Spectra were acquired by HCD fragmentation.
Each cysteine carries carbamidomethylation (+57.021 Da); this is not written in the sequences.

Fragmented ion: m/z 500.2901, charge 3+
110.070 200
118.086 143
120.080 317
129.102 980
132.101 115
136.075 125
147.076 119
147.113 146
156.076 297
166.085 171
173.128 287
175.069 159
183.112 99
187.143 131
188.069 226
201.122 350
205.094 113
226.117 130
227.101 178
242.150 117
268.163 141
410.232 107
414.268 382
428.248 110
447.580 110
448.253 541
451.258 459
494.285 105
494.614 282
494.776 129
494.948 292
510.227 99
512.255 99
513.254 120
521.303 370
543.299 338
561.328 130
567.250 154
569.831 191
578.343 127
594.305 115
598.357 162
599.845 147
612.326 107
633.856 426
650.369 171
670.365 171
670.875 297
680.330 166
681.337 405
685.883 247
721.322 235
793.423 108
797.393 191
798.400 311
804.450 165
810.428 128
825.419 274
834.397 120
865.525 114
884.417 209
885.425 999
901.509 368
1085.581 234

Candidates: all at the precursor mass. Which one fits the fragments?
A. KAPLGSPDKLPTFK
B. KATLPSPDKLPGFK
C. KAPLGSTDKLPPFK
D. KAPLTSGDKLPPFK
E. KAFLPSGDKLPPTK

KATLPSPDKLPGFK, labeled B. b and y ions that find a matching peak: 3 for A, 14 for B, 3 for C, 7 for D and 4 for E.

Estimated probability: 0.99
What each peak is: 147.11 is y1, 448.25 is y4, 561.33 is y5, 804.45 is y7, 901.51 is y8, 451.26 is y8++, 494.78 is y9++, 1085.58 is y10, 543.30 is y10++, 599.85 is y11++, 650.37 is y12++, 685.88 is y13++, 414.27 is b4, 598.36 is b6, 810.43 is b8, 129.10 is y1-H2O, 183.11 is b2-NH3, 793.42 is b8-NH3, 494.29 is p-H2O+++, 494.61 is p-NH3+++, 268.16 is LPG internal, 120.08 is immonium F, 494.95 is p-NH3+++ 13C